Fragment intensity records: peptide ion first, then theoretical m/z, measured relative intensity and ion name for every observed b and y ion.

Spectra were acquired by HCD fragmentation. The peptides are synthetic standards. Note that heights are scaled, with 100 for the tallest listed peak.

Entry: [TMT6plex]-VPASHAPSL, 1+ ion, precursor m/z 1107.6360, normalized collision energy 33
792.457 / 100 "b6"
721.419 / 91 "b5"
329.239 / 71 "b1"
779.405 / 55 "y8"
584.361 / 36 "b4"
497.328 / 23 "b3"
316.187 / 10 "y3"
387.224 / 8 "y4"
524.283 / 8 "y5"
426.291 / 4 "b2"
611.315 / 4 "y6"

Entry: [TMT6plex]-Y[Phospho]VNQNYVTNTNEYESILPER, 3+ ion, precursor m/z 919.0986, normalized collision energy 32
401.214 / 100 "y3"
928.413 / 48 "b5"
514.298 / 47 "y4"
1190.544 / 39 "b7"
1091.476 / 33 "b6"
1565.744 / 26 "y13"
714.414 / 24 "y6"
1006.520 / 24 "y8"
175.119 / 23 "y1"
814.370 / 21 "b4"
843.457 / 19 "y7"
686.311 / 17 "b3"
1249.606 / 16 "y10"
1135.563 / 12 "y9"
627.382 / 11 "y5"
1464.697 / 10 "y12"
1350.654 / 9 "y11"
473.200 / 8 "b1"
572.268 / 8 "b2"
1405.635 / 8 "b9"

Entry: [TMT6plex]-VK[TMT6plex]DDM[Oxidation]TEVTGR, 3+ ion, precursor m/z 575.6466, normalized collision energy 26
458.779 / 100 "b4 2+"
401.265 / 70 "b3 2+"
809.382 / 33 "y7"
561.299 / 31 "y5"
647.342 / 21 "b7 2+"
924.409 / 18 "y8"
775.910 / 17 "b10 2+"
696.876 / 13 "b8 2+"
175.119 / 10 "y1"
698.851 / 10 "y10 2+"
747.400 / 10 "b9 2+"
432.257 / 9 "y4"
532.297 / 7 "b5 2+"
329.239 / 5 "b1"
343.752 / 4 "b2 2+"
662.347 / 4 "y6"
232.140 / 3 "y2"
582.820 / 3 "b6 2+"

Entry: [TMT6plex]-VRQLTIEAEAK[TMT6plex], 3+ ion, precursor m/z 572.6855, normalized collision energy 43
447.313 / 100 "y2"
376.276 / 82 "y1"
535.332 / 82 "b7 2+"
647.393 / 63 "y4"
414.269 / 52 "b5 2+"
576.355 / 48 "y3"
776.435 / 39 "y5"
570.851 / 27 "b8 2+"
307.203 / 26 "b3 2+"
243.174 / 25 "b2 2+"
470.811 / 24 "b6 2+"
485.340 / 23 "b2"
635.372 / 22 "b9 2+"
329.239 / 16 "b1"
363.745 / 15 "b4 2+"
827.530 / 15 "b5"
1069.657 / 14 "b7"
889.519 / 11 "y6"
613.398 / 7 "b3"
1269.736 / 7 "b9"
990.567 / 6 "y7"
670.890 / 5 "b10 2+"
726.482 / 5 "b4"
940.614 / 5 "b6"
694.409 / 4 "y10 2+"
1140.694 / 3 "b8"
224.160 / 2 "y2 2+"

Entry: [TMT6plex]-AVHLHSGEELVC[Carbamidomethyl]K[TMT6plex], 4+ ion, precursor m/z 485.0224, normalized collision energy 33
595.312 / 100 "b9 2+"
536.306 / 77 "y2"
651.854 / 37 "b10 2+"
376.276 / 27 "y1"
530.790 / 26 "b8 2+"
268.657 / 14 "y2 2+"
635.375 / 9 "y3"
400.276 / 8 "b2"
437.758 / 7 "b6 2+"
466.269 / 4 "b7 2+"
318.191 / 3 "y3 2+"
787.478 / 3 "b5"
354.196 / 2 "b8 3+"
397.210 / 2 "b9 3+"
701.388 / 2 "b11 2+"
301.207 / 1 "b1"

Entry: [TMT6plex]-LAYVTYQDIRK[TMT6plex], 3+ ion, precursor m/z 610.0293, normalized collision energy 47
414.291 / 100 "b2"
577.355 / 99 "b3"
323.234 / 86 "y3 2+"
343.254 / 71 "b1"
376.276 / 70 "y1"
676.423 / 39 "b4"
645.461 / 28 "y3"
777.471 / 18 "b5"
1152.657 / 8 "y7"
266.692 / 7 "y2 2+"
1051.610 / 5 "y6"
1251.726 / 5 "y8"
532.377 / 4 "y2"
576.832 / 4 "y7 2+"
1183.620 / 4 "b8"

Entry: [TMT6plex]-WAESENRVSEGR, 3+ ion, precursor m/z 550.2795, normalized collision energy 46
232.140 / 100 "y2"
448.215 / 62 "y4"
616.329 / 53 "b3"
487.287 / 50 "b2"
175.119 / 47 "y1"
416.250 / 45 "b1"
547.283 / 45 "y5"
703.361 / 24 "b4"
409.217 / 21 "y7 2+"
832.404 / 14 "b5"
517.255 / 13 "y9 2+"
361.183 / 12 "y3"
551.778 / 8 "b7 2+"
946.447 / 8 "b6"
737.860 / 5 "b11 2+"
1233.582 / 5 "y11"
352.196 / 3 "y6 2+"
581.776 / 2 "y10 2+"
644.828 / 2 "b9 2+"
601.312 / 1 "b8 2+"
709.349 / 1 "b10 2+"
1162.545 / 1 "y10"

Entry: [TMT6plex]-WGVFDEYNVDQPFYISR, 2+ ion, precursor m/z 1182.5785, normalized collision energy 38
910.478 / 100 "y7"
473.271 / 62 "b2"
834.435 / 52 "b5"
416.250 / 49 "b1"
572.339 / 48 "b3"
175.119 / 33 "y1"
782.420 / 31 "y6"
963.477 / 28 "b6"
719.408 / 17 "b4"
1240.584 / 15 "b8"
262.151 / 14 "y2"
538.298 / 12 "y4"
1126.541 / 11 "b7"
1454.679 / 11 "b10"
375.235 / 10 "y3"
1530.722 / 10 "y12"
1025.505 / 7 "y8"
685.367 / 6 "y5"
1401.680 / 5 "y11"
1124.573 / 4 "y9"
1238.616 / 4 "y10"
1339.652 / 4 "b9"
1582.738 / 2 "b11"

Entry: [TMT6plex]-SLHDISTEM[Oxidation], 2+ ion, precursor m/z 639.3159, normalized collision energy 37
341.690 / 100 "b4 2+"
682.372 / 84 "b4"
166.053 / 26 "y1"
430.286 / 22 "b2"
795.456 / 17 "b5"
398.232 / 14 "b5 2+"
567.345 / 14 "b3"
441.748 / 9 "b6 2+"
882.488 / 8 "b6"
317.202 / 7 "b1"
295.096 / 4 "y2"
396.144 / 3 "y3"
983.536 / 2 "b7"
1112.578 / 2 "b8"
492.272 / 1 "b7 2+"

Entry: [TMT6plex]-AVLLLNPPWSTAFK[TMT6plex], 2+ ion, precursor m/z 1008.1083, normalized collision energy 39
513.360 / 100 "b3"
626.444 / 93 "b4"
1162.646 / 71 "y8"
400.276 / 70 "b2"
301.207 / 45 "b1"
739.528 / 42 "b5"
853.571 / 42 "b6"
1065.593 / 27 "y7"
376.276 / 23 "y1"
523.344 / 22 "y2"
581.827 / 21 "y8 2+"
782.461 / 20 "y5"
594.381 / 17 "y3"
695.429 / 12 "y4"
968.540 / 11 "y6"
1276.689 / 7 "y9"
533.300 / 3 "y7 2+"
1389.773 / 3 "y10"